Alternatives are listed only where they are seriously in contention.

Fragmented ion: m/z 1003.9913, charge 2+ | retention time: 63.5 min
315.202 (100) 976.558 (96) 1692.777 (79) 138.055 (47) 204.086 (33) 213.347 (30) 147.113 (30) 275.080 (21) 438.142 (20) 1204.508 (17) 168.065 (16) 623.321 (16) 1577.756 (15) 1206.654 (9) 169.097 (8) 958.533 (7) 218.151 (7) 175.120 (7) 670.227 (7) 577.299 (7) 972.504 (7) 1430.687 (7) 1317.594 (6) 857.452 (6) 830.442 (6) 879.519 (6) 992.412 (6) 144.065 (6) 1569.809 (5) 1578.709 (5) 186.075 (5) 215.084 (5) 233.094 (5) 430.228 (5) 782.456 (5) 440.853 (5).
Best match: MTVQTC(cam)DRPDLIFDPAK (99%)
Modifications: carbamidomethylation on C6 | Molecular formula: C86H139N23O28S2 | Mass error: +3.9 ppm | Explained intensity: 45% | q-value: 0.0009 | Source protein: Uncharacterized protein (DPMN_031324, A0A9D4RH80) | Position in protein: 2758-2774 | Precursor neutral mass: 2005.968 Da | Order taken from the database: M1-T2, V3-R8, P9-D10
Assignments: 147.113 is y1, 169.097 is internal-PA, 215.084 is b2-H2O, 218.151 is y2, 233.094 is b2, 315.202 is y3, 430.228 is y4, 577.299 is y5, 992.412 is b8, 1204.508 is b10, 1317.594 is b11, 1430.687 is b12, 1577.756 is b13, 1692.777 is b14

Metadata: Organism(s): Dreissena polymorpha. Digestion: trypsin. The spectra were recorded on Q Exactive HF.